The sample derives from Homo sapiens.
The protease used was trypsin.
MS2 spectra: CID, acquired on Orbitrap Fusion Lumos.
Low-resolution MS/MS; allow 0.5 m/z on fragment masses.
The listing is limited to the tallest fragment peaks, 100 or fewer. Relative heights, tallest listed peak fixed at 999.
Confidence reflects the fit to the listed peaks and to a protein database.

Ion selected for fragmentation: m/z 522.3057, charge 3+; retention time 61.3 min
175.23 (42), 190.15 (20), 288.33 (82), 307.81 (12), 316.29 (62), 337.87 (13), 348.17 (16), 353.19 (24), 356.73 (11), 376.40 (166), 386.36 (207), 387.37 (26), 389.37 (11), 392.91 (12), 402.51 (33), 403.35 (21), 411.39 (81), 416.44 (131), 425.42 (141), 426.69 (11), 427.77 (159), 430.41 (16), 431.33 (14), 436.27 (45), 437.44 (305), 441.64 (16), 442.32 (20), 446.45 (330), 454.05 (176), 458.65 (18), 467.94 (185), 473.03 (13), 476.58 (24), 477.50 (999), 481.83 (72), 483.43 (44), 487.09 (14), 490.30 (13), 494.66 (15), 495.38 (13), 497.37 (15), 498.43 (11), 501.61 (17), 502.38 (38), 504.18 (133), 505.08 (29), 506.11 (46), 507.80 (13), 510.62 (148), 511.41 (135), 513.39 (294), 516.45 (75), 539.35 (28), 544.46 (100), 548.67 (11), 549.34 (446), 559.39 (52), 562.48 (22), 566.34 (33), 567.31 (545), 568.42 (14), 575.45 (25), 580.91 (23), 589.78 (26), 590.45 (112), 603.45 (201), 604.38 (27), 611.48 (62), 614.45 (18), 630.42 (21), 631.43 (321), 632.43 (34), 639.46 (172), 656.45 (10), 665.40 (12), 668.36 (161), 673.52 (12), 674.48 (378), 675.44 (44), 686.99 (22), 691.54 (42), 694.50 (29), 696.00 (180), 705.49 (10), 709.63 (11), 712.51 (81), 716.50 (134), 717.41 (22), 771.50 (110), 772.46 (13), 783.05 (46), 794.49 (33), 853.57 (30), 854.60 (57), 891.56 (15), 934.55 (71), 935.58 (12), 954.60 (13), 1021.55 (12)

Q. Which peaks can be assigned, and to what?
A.
175.23 y1
288.33 y2
603.45 y5
716.50 y6
853.57 y7
477.50 y8^2
483.43 b3
611.48 b4
712.51 b5
425.42 b6^2
481.83 b7^2
589.78 b9^2
639.46 b10^2
696.00 b11^2
694.50 b5-H2O
416.44 b6-H2O^2
604.38 y5 M+1
717.41 y6 M+1

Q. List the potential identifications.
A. [+229.1629]-GPVQTHISEVIR
Chance of being right: 98%

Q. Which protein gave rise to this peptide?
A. Serine/threonine-protein phosphatase 6 regulatory subunit 2 (PPP6R2, O75170), residues 494 to 505.